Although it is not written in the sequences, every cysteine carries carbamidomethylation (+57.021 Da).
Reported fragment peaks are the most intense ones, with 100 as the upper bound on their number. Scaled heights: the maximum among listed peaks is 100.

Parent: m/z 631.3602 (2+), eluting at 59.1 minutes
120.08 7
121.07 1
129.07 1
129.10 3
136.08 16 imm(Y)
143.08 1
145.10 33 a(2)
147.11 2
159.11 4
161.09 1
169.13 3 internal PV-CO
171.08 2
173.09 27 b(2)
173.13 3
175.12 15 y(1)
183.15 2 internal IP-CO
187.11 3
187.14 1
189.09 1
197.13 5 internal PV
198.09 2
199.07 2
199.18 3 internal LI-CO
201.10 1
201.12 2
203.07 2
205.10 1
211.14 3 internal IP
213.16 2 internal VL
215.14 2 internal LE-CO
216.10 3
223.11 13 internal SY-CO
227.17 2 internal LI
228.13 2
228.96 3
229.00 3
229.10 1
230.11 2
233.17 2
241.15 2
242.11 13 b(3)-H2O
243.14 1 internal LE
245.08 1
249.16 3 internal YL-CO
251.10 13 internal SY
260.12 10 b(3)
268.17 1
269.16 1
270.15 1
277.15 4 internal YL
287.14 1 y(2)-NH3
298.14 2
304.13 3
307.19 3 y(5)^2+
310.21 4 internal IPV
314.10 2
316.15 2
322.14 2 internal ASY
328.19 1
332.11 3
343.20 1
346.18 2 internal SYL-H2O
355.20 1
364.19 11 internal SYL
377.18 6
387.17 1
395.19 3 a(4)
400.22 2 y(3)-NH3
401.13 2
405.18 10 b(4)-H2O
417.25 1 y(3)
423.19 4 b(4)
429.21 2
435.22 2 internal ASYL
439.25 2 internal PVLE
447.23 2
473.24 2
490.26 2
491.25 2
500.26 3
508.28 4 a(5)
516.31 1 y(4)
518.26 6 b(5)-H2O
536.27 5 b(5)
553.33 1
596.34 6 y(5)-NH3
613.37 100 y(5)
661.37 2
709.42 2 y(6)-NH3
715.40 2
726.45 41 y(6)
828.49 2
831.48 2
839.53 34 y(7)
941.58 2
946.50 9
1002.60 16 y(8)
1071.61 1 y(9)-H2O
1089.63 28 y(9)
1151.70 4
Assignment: TASYLIPVLER (0.99)
Formula: C58H96N14O17; Precursor mass error: -1.5 ppm; Precursor neutral mass: 1260.706 Da; Order not shown by the fragments: T1-A2, L9-E10

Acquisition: Conditions of this sample: organism: Metallosphaera javensis; material: whole cells; treatment: none (host monoculture). Digested with trypsin. Peptides were fragmented with HCD and the spectra were recorded on Orbitrap Exploris 480.